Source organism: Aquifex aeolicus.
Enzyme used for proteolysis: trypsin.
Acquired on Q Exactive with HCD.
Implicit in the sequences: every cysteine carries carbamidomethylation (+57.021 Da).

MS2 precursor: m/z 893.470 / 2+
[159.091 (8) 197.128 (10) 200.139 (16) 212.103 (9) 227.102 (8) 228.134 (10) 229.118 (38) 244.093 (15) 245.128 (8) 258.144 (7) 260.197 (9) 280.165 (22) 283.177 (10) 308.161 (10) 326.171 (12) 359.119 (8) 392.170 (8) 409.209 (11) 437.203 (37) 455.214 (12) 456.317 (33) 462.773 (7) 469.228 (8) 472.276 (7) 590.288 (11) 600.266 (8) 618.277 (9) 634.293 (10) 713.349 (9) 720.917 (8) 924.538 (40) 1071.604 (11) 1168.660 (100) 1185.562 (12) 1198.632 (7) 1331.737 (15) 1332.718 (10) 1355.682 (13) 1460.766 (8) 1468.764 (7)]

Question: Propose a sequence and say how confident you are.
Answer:
1) EPVEYPFPELEPVLK (near certain)

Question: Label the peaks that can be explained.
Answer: y10+ (1168.660), y8+ (924.538), internal VE (229.118), b4-H2O+ (437.203), y4+ (456.317), b3+ (326.171), b4+ (455.214), y9+ (1071.604), b3-H2O+ (308.161), internal PV (197.128), y2+ (260.197), b5+ (618.277), internal PFPELE (713.349), internal PELE (469.228), y12+ (1460.766), b5-H2O+ (600.266), b2+ (227.102), internal PF (245.128), y8++ (462.773)